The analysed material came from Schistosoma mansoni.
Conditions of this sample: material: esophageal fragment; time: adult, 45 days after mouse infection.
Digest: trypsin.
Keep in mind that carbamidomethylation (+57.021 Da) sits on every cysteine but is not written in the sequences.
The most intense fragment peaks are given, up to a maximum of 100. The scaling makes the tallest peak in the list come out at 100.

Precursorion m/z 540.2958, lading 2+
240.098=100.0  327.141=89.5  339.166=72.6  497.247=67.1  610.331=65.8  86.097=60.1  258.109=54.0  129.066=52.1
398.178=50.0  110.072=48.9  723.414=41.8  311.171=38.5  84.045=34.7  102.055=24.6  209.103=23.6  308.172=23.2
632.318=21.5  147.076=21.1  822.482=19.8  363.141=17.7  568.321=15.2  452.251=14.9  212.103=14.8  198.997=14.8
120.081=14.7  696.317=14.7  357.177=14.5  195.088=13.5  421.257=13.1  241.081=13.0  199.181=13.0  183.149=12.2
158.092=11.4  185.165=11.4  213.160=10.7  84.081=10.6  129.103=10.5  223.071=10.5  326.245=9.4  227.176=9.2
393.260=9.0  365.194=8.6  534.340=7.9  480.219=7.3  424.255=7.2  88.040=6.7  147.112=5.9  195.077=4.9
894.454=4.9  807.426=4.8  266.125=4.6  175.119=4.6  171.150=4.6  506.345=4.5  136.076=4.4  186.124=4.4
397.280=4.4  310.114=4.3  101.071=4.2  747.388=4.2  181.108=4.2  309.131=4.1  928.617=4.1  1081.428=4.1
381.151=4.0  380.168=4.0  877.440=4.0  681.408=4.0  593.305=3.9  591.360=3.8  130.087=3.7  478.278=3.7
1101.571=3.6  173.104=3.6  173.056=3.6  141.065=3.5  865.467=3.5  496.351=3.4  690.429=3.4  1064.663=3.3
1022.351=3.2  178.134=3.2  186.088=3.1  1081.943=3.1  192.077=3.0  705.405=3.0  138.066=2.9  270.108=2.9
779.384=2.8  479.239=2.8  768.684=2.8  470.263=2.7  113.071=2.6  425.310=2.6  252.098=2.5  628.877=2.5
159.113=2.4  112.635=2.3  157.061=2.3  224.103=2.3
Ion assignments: 84.045: immonium E-H2O, 86.097: immonium L/I, 101.071: immonium Q, 102.055: a1+, 110.072: immonium H, 173.056: y2-NH3+, 181.108: int AH-CO, 185.165: int VL-CO, 195.088: int HG, 199.181: int LI-CO, 209.103: int AH, 213.160: int VL, 227.176: int LI, 240.098: b2-H2O+, 241.081: b2-NH3+, 258.109: b2+, 266.125: int AHG, 308.172: int VAH, 309.131: y3-H2O+, 310.114: y3-NH3+, 326.245: int VLI, 327.141: y3+, 339.166: b3-H2O+, 357.177: b3+, 365.194: int VAHG, 380.168: y4-H2O+, 381.151: y4-NH3+, 397.280: int LIVA, 398.178: y4+, 421.257: int IVAH, 425.310: int VLIV, 452.251: b4-H2O+, 470.263: b4+, 480.219: y5-NH3+, 497.247: y5+, 593.305: y6-NH3+, 610.331: y6+, 723.414: y7+, 822.482: y8+
Shortlist:
1. EQVLIVAHGN: almost certain, 99%
Molecular formula: C47H78N14O15
Monoisotopic mass: 1078.5771 Da
Backbone bonds with an ion: 6 of 9
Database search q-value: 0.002
Protein match: 2,3-bisphosphoglycerate-dependent phosphoglycerate mutase (Smp_096760, G4VJD5)
Protein positions: 177-186
Precursor neutral mass: 1078.577 Da